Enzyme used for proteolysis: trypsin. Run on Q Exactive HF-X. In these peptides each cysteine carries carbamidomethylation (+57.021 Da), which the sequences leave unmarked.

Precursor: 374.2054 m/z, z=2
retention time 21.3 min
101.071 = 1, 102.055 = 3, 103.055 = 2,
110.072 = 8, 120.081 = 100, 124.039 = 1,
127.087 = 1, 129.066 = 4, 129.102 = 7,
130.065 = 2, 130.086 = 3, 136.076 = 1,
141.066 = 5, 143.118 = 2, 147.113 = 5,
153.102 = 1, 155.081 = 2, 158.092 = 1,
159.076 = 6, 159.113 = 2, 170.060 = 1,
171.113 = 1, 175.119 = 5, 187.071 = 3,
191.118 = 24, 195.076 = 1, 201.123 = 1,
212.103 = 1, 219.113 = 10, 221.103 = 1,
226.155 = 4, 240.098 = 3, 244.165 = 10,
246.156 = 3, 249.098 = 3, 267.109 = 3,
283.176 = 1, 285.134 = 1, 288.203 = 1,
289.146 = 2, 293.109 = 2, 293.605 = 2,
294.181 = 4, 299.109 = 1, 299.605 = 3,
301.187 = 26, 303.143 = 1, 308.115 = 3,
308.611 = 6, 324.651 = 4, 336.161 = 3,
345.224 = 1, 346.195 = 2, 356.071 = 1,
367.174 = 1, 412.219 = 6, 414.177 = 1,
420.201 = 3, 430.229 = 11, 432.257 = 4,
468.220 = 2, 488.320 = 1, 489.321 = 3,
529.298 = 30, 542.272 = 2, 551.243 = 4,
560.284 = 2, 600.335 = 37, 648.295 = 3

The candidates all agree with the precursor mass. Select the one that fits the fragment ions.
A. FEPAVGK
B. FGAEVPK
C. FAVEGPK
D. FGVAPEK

FAVEGPK, candidate C. Totals of matched b and y ions: 2 for A, 3 for B, 7 for C and 2 for D.

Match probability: 99%
Interpreted peaks: 120.081: imm. F, 600.335: y6, 529.298: y5, 301.187: y3, 191.118: a2, 430.229: y4, 219.113: b2, 244.165: y2, 129.102: y1-H2O, 412.219: y4-H2O, 159.076: internal EG-CO, 147.113: y1, 226.155: y2-H2O, 187.071: internal EG, 102.055: imm. E, 130.086: y1-NH3, 143.118: internal AV-CO, 155.081: internal GP, 171.113: internal AV, 127.087: internal GP-CO, 283.176: y3-H2O